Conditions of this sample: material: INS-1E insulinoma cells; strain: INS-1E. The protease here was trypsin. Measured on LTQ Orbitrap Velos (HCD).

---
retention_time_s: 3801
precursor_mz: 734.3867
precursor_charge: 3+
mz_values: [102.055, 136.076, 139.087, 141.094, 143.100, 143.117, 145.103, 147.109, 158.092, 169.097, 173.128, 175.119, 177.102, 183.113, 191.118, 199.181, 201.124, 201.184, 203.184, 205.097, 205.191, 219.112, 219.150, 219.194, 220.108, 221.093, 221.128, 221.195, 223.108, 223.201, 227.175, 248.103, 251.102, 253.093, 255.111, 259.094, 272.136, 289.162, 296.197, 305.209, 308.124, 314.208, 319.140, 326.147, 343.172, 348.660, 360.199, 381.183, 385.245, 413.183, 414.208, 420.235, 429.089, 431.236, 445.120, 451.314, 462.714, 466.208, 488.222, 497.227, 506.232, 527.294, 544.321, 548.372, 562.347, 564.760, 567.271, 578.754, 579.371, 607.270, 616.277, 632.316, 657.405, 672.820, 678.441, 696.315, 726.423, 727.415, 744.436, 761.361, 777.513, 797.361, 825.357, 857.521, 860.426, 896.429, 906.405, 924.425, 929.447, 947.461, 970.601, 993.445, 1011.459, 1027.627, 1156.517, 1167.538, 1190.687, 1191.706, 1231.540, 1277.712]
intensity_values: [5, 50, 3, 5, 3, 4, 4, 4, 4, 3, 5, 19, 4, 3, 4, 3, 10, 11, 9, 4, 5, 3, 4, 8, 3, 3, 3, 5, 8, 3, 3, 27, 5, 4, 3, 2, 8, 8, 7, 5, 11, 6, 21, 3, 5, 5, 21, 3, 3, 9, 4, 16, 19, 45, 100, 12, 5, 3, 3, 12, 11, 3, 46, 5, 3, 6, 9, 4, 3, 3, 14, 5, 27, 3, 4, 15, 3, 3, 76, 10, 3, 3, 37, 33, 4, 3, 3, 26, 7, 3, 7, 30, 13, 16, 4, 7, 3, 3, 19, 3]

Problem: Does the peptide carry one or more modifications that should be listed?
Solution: Yes, the peptide bears an iTRAQ 8-plex tag on the N-terminus and oxidation on M2.

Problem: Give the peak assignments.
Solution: 175.119 (y1+ +R) | 289.162 (y2+ +N) | 360.199 (y3+ +A) | 431.236 (y4+ +A) | 544.321 (y5+ +L) | 657.405 (y6+ +L) | 744.436 (y7+ +S) | 857.521 (y8+ +L) | 970.601 (y9+ +L) | 1027.627 (y10+ +G) | 1190.687 (y11+ +Y) | 1277.712 (y12+ +S) | 420.235 (b1+ +(+304.21)-D) | 567.271 (b2+ +M(+15.99)) | 696.315 (b3+ +E) | 825.357 (b4+ +E) | 924.425 (b5+ +V) | 1011.459 (b6+ +S) | 1231.540 (b8+ +YG) | 158.092 (y1-NH3+) | 272.136 (y2-NH3+) | 343.172 (y3-NH3+) | 414.208 (y4-NH3+) | 527.294 (y5-NH3+) | 726.423 (y7-H2O+) | 727.415 (y7-NH3+) | 632.316 (b3-CH4SO+) | 761.361 (b4-CH4SO+) | 860.426 (b5-CH4SO+) | 906.405 (b5-H2O+) | 947.461 (b6-CH4SO+) | 993.445 (b6-H2O+) | 1156.517 (b7-H2O+) | 1167.538 (b8-CH4SO+) | 797.361 (a4+) | 896.429 (a5+) | 173.128 (internal LS-CO) | 183.113 (internal LS-H2O) | 199.181 (internal LL-CO) | 201.124 (internal LS) | 221.093 (internal YG) | 223.108 (internal SY-CO) | 227.175 (internal LL) | 251.102 (internal SY) | 259.094 (internal EE) | 296.197 (internal LLS-H2O) | 308.124 (internal SYG) | 314.208 (internal LLS) | 385.245 (internal SLLA) | 102.055 (immonium E) | 136.076 (immonium Y) | 305.209 (whole tag) | 1191.706 (y11+ iso1)

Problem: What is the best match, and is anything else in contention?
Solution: (+304.21)-DM(+15.99)EEVSYGLLSLLAANR
Chance of being right: 99%

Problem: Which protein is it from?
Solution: Kinetochore protein Spc24 (Spc24, D4A1C5, Rattus norvegicus), residues 6 to 22 (not unique: other genes encoding it, 1).

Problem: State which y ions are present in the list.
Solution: y1, y2, y3, y4, y5, y6, y7, y8, y9, y10, y11 and y12.